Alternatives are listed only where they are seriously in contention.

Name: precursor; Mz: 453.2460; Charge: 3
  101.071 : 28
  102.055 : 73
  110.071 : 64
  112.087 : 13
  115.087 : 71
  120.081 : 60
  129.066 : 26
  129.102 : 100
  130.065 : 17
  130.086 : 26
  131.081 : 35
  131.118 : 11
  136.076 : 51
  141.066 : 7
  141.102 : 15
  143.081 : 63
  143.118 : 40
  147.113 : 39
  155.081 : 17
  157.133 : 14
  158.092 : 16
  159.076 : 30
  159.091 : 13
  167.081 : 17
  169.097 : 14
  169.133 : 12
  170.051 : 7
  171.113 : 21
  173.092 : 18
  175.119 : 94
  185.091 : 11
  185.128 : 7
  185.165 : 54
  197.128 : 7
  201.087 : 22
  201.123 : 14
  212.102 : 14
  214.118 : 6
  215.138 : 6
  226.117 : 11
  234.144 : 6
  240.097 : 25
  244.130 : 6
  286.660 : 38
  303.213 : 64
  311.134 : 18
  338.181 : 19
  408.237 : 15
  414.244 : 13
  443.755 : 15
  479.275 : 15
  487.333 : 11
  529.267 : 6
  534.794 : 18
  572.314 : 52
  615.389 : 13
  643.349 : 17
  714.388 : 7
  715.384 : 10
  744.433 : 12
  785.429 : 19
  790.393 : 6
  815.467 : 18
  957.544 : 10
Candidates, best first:
1. LGM[+15.9949]AALAAAPGDKR - firm
PTMs: oxidation on M3 | Chemical formula: C57H100N18O18S | Calculated mass: 1356.7184 Da | Precursor mass error: -1.6 ppm | Cleavages seen: 7 of 13 | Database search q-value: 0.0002 | Protein's organism: Phaeocystis antarctica | Residues whose order the peaks leave open: L1-G2, M3-L6, P10-D12
Peaks accounted for:
- 175.119: y1
- 303.213: y2
- 572.314: y5
- 286.660: y5^2
- 643.349: y6
- 714.388: y7
- 785.429: y8
- 171.113: b2
- 715.384: b8
- 158.092: y1-NH3
- 143.118: a2
- 214.118: internal AAA
- 226.117: internal APG
- 112.087: immonium R-NH3

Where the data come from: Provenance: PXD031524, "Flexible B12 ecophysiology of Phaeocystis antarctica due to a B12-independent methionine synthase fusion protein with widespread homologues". Sample organism: Phaeocystis antarctica. The proteins were cleaved with trypsin. Instrument for these spectra: Q Exactive.